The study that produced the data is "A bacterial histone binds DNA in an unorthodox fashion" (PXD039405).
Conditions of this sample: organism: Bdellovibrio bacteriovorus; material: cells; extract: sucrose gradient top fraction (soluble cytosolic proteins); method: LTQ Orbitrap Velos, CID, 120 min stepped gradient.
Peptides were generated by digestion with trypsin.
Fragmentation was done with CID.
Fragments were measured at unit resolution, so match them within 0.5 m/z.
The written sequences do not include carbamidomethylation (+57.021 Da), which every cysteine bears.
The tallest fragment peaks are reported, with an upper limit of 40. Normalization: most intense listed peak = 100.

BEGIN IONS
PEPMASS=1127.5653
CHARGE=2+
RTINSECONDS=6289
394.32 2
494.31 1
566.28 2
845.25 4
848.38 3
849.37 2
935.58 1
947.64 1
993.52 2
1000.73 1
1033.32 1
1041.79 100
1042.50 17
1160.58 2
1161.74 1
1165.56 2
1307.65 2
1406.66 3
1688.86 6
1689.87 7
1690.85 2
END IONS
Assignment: TAPPAQPGQVM(+15.99)APGSPQELFSK
Est. probability: 90%
Alternative assignments: nothing close
Formula: C99H156N26O32S; Precursor error: +2.7 ppm; Share of listed intensity explained: 78%; Precursor neutral mass: 2253.116 Da; Residues whose order the peaks leave open: T1-A2, P3-Q6, P7-V10, P13-E18, L19-K22
Marked peaks:
mz,ion
494.31,y4
1160.58,y11
1307.65,y12
1688.86,y16
845.25,y16(2+)
1041.79,y20(2+)
566.28,b6
1165.56,b12
1161.74,y11+i
1689.87,y16+i